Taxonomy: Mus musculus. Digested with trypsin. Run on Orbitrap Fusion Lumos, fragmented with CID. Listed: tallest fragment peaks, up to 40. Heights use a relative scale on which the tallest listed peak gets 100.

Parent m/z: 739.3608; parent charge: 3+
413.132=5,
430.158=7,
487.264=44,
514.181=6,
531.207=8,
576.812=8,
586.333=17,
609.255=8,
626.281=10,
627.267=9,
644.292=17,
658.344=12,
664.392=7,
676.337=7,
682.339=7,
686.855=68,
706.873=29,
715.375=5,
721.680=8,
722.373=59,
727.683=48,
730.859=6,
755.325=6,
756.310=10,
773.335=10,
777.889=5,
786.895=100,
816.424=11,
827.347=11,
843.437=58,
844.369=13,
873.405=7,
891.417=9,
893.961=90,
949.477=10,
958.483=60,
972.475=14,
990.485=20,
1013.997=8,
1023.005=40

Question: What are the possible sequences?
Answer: GNEETLEAGYTVNSSPAAHIR (0.99)

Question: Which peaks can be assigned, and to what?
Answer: 664.392 -> y6, 576.812 -> y11++, 658.344 -> y12++, 686.855 -> y13++, 722.373 -> y14++, 786.895 -> y15++, 843.437 -> y16++, 893.961 -> y17++, 958.483 -> y18++, 1023.005 -> y19++, 682.339 -> y19+++, 430.158 -> b4, 531.207 -> b5, 644.292 -> b6, 773.335 -> b7, 844.369 -> b8, 777.889 -> y15-H2O++, 949.477 -> y18-H2O++, 1013.997 -> y19-H2O++, 413.132 -> b4-NH3, 514.181 -> b5-NH3, 626.281 -> b6-H2O, 627.267 -> b6-NH3, 755.325 -> b7-H2O, 756.310 -> b7-NH3, 827.347 -> b8-NH3